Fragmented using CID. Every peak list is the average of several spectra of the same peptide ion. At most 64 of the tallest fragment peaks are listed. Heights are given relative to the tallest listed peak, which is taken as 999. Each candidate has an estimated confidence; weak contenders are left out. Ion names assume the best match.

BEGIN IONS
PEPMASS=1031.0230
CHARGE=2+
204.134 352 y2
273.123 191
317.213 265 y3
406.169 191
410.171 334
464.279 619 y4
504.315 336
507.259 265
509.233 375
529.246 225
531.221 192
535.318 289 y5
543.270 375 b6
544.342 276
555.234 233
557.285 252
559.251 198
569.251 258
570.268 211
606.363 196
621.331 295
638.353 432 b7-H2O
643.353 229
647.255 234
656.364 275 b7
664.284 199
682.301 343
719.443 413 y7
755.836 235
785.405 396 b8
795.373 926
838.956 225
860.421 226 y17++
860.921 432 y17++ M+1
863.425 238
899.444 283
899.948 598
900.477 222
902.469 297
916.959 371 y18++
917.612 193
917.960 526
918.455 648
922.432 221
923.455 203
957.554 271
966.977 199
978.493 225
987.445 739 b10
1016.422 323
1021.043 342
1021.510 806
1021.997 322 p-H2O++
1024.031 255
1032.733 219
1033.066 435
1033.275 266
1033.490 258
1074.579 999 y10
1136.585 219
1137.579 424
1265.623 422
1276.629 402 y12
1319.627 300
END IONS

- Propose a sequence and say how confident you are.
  {"EVIGGSLESDPEEALAFLGK": "secure, 99%"}

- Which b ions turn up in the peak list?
  b6, b7, b8 and b10.

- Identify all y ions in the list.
  y2, y3, y4, y5, y7, y10, y12, y17 and y18.